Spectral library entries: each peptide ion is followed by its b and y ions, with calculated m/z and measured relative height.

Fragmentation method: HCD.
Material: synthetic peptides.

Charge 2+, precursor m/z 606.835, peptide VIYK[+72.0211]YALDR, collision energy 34
175.119 77 y(1)+
213.160 32 b(2)+
290.146 7 y(2)+
403.230 8 y(3)+
419.227 3 y(6)++
474.267 23 y(4)+
500.759 6 y(7)++
637.330 77 y(5)+
837.446 37 y(6)+
1000.510 100 y(7)+
1038.551 8 b(8)+
1113.594 7 y(8)+

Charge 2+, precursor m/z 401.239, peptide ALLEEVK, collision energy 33
147.113 37 y(1)+
185.128 32 b(2)+
246.181 56 y(2)+
298.213 2 b(3)+
309.179 2 y(5)++
375.224 21 y(3)+
504.266 40 y(4)+
617.350 100 y(5)+
730.435 10 y(6)+

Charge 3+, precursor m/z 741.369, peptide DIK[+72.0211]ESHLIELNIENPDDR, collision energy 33
175.119 35 y(1)+
229.118 13 b(2)+
251.616 12 y(4)++
290.146 58 y(2)+
391.688 5 b(6)++
405.173 4 y(3)+
429.234 12 b(3)+
429.701 2 y(7)++
448.230 7 b(7)++
502.226 54 y(4)+
504.772 3 b(8)++
558.277 3 b(4)+
569.293 17 b(9)++
616.269 71 y(5)+
625.835 4 b(10)++
645.309 2 b(5)+
739.398 2 b(12)++
745.311 100 y(6)+
782.368 20 b(6)+
858.395 41 y(7)+
895.452 49 b(7)+
897.437 4 y(15)++
909.468 18 b(15)++
972.438 42 y(8)+
997.495 8 y(16)++
1008.536 38 b(8)+
1024.495 2 b(17)++
1085.522 13 y(9)+
1137.579 81 b(9)+
1214.565 15 y(10)+
1250.663 23 b(10)+
1327.649 8 y(11)+
1364.706 30 b(11)+
1440.733 3 y(12)+